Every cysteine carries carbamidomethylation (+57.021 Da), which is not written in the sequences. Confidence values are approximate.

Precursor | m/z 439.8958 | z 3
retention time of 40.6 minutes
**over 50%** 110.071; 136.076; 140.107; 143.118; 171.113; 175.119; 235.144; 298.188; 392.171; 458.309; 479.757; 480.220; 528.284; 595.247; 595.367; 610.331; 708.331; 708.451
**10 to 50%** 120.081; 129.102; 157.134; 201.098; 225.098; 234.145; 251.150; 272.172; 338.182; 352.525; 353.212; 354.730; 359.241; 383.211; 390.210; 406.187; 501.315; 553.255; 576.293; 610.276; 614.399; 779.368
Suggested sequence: LSHYLQK[Propionyl]GCR (0.40)
Measured neutral mass: 1316.666 Da
Peak labels: 175.12 y1, 392.17 y3, 576.29 y4, 338.18 b3, 110.07 imm H, 136.08 imm Y

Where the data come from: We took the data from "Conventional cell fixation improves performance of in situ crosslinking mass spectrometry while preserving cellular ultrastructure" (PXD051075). Species in the dataset: Escherichia coli and Homo sapiens. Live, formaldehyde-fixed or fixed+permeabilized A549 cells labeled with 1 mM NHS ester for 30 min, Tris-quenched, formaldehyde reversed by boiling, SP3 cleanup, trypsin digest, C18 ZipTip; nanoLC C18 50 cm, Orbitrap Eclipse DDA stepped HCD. Sample conditions: strain: A549; material: cells; treatment: 4% formaldehyde fixation; dose: 1 mM labeling reagent; time: 30 min labeling; medium: Ham's F-12K with 10% FBS. Cleavage enzyme: trypsin. The spectra come from Orbitrap Eclipse, and fragmentation was by HCD.